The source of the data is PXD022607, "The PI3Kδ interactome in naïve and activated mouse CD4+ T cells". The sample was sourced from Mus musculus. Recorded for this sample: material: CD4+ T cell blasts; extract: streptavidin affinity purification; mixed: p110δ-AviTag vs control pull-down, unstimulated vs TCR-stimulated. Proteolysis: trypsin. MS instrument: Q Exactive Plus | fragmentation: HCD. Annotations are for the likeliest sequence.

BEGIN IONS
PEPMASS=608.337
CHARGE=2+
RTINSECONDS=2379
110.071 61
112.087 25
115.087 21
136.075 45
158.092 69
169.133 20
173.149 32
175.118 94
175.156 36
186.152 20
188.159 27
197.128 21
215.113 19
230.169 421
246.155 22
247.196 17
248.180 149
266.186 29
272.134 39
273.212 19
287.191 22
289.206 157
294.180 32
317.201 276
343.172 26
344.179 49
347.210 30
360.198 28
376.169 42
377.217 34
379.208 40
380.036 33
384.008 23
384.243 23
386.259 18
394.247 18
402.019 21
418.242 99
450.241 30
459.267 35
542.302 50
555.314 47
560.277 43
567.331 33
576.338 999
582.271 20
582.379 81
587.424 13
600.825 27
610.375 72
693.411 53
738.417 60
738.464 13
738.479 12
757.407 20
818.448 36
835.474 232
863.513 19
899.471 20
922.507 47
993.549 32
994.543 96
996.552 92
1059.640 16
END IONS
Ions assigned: 175.118 = y1 +R, 360.198 = y4 +AGG, 459.267 = y5 +V, 899.471 = y9, 450.241 = y9(2+), 317.201 = b1 +[+229.1629]-S, 610.375 = b4 +PPV, 757.407 = b5 +M[+15.9949], 158.092 = y1-NH3, 215.113 = y2-NH3, 272.134 = y3-NH3, 343.172 = y4-NH3, 542.302 = y6-CH4SO, 835.474 = y9-CH4SO, 418.242 = y9-CH4SO(2+), 693.411 = b5-CH4SO, 863.513 = b7-CH4SO, 289.206 = a1, 386.259 = a2, 582.379 = a4, 576.338 = precursor-CH4SO(2+), 294.180 = internal PPV, 112.087 = imm R-NH3, 230.169 = intact tag
Possible sequences:
  [+229.1629]-SPPVM[+15.9949]VAGGR (prob. 0.99)
Theoretical neutral mass: 1214.6644 Da
Cleavages seen: 5 of 9
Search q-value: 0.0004
Order not fixed by the main ion series: P2-V4, A7-G9